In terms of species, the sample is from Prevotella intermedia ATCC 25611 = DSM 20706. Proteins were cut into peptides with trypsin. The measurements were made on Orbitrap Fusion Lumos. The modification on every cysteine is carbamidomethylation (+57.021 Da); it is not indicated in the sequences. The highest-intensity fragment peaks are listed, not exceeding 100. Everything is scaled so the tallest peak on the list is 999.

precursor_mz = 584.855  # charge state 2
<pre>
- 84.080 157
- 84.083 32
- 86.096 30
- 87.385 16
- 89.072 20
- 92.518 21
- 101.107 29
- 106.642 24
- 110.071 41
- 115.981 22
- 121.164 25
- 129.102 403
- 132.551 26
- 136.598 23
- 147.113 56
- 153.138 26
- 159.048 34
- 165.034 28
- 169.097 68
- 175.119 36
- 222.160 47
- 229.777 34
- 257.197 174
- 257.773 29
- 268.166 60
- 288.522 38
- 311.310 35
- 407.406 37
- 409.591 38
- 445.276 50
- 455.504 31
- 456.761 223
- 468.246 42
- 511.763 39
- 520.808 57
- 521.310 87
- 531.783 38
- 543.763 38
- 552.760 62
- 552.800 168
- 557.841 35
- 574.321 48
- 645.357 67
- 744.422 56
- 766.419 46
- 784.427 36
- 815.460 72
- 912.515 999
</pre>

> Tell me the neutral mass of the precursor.
A neutral mass of 1167.695 Da follows from (m/z − 1.00728) × 2.

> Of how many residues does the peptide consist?
11 amino acid residues.

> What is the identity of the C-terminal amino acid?
K, lysine.

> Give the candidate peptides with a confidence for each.
KKPAVAEANIK
Chance of being right: 0.99

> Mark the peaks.
m/z 84.080: imm. K-NH3
m/z 86.096: imm. L/I
m/z 101.107: a1
m/z 129.102: y1-H2O
m/z 147.113: y1
m/z 169.097: int(PA)
m/z 257.197: b2
m/z 268.166: int(PAV)
m/z 445.276: y4
m/z 456.761: y9++
m/z 468.246: int(PAVAE)
m/z 520.808: y10++
m/z 574.321: y5
m/z 645.357: y6
m/z 744.422: y7
m/z 815.460: y8
m/z 912.515: y9